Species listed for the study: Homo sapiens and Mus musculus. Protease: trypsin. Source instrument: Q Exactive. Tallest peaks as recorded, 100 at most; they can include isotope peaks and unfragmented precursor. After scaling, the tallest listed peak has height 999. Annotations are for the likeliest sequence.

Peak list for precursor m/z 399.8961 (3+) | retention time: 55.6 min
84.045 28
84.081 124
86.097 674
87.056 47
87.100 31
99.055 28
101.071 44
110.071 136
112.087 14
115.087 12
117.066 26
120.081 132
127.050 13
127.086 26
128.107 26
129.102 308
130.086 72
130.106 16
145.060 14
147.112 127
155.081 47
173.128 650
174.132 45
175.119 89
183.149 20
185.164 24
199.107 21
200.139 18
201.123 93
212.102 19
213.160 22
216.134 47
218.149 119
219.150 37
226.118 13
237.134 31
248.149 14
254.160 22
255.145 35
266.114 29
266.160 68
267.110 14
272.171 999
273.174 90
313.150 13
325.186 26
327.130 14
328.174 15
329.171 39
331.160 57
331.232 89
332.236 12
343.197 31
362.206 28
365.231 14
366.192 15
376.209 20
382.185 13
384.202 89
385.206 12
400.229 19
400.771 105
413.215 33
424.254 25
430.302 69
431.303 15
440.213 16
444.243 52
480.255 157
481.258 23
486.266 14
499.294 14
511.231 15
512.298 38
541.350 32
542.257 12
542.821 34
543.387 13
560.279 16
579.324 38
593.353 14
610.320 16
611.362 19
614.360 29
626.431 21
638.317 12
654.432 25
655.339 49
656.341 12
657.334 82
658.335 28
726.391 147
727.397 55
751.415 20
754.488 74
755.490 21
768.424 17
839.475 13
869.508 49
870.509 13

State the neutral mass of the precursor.
The neutral mass is 1196.666 Da, from (m/z − 1.00728) × 3.

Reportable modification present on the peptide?
The answer is no.

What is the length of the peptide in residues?
10 residues in total.

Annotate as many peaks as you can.
175.119 y1, 272.171 y2, 486.266 y4, 614.360 y5, 751.415 y6, 376.209 y6^2, 201.123 b2, 254.160 y2-H2O, 255.145 y2-NH3, 173.128 a2, 237.134 internal VH, 266.160 internal HK, 343.197 internal KVD, 365.231 internal VHK, 384.202 internal FVH, 480.255 internal HKVD, 512.298 internal FVHK, 84.081 imm(K-NH3), 86.097 imm(L/I), 110.071 imm(H), 112.087 imm(R-NH3), 120.081 imm(F), 87.100 imm(L/I)+i, 174.132 a2+i, 273.174 y2+i, 385.206 internal FVH+i, 481.258 internal HKVD+i

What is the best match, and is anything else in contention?
1) SLFVHKVDPR - confident, 99%
Probably mixed in: LSKDPNIVIAK (3+, m/z 399.91): 147.112 y1, 218.149 y2, 331.232 y3, 430.302 y4, 444.243 b4, 543.387 y5, 655.339 b6, 768.424 b7, 869.508 y8